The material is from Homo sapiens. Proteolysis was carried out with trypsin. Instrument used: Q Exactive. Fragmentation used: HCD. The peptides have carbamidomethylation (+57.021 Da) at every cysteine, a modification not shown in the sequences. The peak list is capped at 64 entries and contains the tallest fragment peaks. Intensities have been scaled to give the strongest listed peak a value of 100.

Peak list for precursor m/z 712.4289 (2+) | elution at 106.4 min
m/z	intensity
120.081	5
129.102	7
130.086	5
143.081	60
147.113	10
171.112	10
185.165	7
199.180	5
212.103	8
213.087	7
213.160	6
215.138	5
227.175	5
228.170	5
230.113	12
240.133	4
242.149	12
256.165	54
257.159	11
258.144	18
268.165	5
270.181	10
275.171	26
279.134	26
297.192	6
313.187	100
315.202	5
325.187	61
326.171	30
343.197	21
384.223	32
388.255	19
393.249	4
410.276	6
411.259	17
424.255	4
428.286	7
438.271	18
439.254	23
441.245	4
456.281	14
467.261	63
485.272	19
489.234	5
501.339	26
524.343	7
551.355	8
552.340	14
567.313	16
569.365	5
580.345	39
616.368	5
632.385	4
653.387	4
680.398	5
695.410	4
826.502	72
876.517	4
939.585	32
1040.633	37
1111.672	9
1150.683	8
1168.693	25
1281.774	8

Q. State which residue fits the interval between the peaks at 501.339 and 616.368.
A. That is a gap of 115.029, so it matches aspartate (D) (residue mass 115.027).

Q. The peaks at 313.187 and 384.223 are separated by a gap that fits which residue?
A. Here the gap is 71.036, a match for alanine (A) with its residue mass of 71.037.

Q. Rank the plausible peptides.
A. [Carbamyl]-VLGATLLPDLIQK - probable, 90%

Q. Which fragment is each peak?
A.
147.113 y(1)
275.171 y(2)
388.255 y(3)
501.339 y(4)
616.368 y(5)
826.502 y(7)
939.585 y(8)
1040.633 y(9)
1111.672 y(10)
1168.693 y(11)
1281.774 y(12)
143.081 b(1)
256.165 b(2)
313.187 b(3)
384.223 b(4)
485.272 b(5)
129.102 y(1)-H2O
130.086 y(1)-NH3
257.159 y(2)-H2O
258.144 y(2)-NH3
695.410 y(6)-H2O
1150.683 y(11)-H2O
632.385 y(12)-H2O 2+
467.261 b(5)-H2O
580.345 b(6)-H2O
228.170 a(2)
171.112 LG internal
199.180 LL-CO internal
212.103 GAT-H2O internal
213.087 PD internal
215.138 TL internal
227.175 LL internal
230.113 GAT internal
242.149 IQ internal
326.171 LPD internal
343.197 LGAT internal
439.254 LLPD internal
567.313 PDLIQ internal

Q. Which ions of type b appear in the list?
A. b1, b2, b3, b4 and b5.

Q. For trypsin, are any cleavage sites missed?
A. Count: 0.

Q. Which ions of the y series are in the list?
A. y1, y2, y3, y4, y5, y7, y8, y9, y10, y11 and y12.